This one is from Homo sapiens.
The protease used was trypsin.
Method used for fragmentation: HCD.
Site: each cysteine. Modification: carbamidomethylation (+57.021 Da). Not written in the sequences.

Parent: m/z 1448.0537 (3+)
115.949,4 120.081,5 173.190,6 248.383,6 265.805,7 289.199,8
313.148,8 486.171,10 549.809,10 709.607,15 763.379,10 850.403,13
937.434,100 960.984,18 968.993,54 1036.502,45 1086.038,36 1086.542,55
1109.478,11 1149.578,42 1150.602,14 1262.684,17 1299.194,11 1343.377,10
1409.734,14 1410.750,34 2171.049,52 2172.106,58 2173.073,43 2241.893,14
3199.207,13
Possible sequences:
- [Carbamyl]-TGSNEFKLNQPPEDGISSVKFSPNTSQFLLVSSWDTSVR [50%]
- TGSNEFKLNQPPEDGISSVK[Carbamyl]FSPNTSQFLLVSSWDTSVR [5%]
- another sequence or form [45%]
Positional isomers that this scan does not fully resolve.
Peak identities (top candidate):
* 120.081 = immonium F
* 313.148 = PNT internal
* 763.379 = y6
* 850.403 = y7
* 937.434 = y8
* 968.993 = y17++
* 1036.502 = y9
* 1086.038 = y19++
* 1086.542 = b20++
* 1149.578 = y10
* 1262.684 = y11
* 1409.734 = y12
* 2171.049 = y19